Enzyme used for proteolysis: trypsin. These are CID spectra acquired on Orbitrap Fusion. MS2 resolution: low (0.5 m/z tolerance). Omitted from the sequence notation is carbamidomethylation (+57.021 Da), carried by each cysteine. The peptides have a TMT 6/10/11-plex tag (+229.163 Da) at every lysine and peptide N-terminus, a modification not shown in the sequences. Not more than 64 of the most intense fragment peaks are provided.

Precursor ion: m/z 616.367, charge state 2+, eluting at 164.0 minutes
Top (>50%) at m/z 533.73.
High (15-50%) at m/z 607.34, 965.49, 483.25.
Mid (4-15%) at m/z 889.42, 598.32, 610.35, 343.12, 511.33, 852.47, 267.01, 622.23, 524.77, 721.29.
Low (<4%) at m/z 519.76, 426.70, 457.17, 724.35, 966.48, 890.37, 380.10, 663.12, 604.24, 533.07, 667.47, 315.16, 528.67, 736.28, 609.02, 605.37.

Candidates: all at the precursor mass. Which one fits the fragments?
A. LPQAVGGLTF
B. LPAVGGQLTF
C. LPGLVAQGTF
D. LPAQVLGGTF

B

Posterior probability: 0.99
Peaks accounted for: 267.01 is y2, 315.16 is a1, 343.12 is b1, 380.10 is y3, 483.25 is a3, 511.33 is b3, 604.24 is y6-H2O, 607.34 is prec-H2O 2+, 610.35 is b4, 622.23 is y6, 721.29 is y7, 724.35 is b6, 852.47 is b7, 889.42 is y9, 890.37 is y9 isotope, 965.49 is b8, 966.48 is b8 isotope